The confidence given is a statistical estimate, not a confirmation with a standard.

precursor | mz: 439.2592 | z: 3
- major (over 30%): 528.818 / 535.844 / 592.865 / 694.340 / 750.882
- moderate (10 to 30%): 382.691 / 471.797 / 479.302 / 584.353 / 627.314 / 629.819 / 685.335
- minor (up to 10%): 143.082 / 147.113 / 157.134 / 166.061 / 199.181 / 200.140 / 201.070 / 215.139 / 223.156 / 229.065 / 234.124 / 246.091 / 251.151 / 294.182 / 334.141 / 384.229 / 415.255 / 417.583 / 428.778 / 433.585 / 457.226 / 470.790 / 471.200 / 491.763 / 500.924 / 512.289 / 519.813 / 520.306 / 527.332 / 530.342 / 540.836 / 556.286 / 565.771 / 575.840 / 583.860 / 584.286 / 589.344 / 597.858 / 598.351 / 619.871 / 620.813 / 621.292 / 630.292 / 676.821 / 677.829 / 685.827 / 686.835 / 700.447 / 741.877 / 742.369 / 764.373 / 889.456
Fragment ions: y1 147.113, y4 530.342, y6 700.447, y7(2+) 428.778, y8(2+) 479.302, y9(2+) 535.844, y10(2+) 592.865, b2 246.091, y3-NH3(2+) 200.140, y8-NH3(2+) 470.790, y9-NH3(2+) 527.332, y10-H2O(2+) 583.860, y10-NH3(2+) 584.353, b2-NH3 229.065, precursor-NH3(3+) 433.585, int(LT) 215.139
Possible sequences:
#1 MNLTRGINLRK (almost certain, 99%)
Elemental formula: C55H102N20O15S
Calculated mass: 1314.7554 Da
Error: +0.3 ppm
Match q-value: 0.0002
Neutral mass: 1314.756 Da
Likely co-fragmented peptide: LHDAFFK [z=2] - b2 251.151, y2 294.182, y4 512.289, b5 584.286, y5 627.314, y6 764.373

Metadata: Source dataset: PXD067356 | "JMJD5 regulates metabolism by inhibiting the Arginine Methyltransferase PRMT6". The study's record names Homo sapiens and Mus musculus. Experimental condition: genotype: JMJD5 wild type. Protease for the digest: trypsin. Spectra from Orbitrap Fusion Lumos, fragmentation method HCD.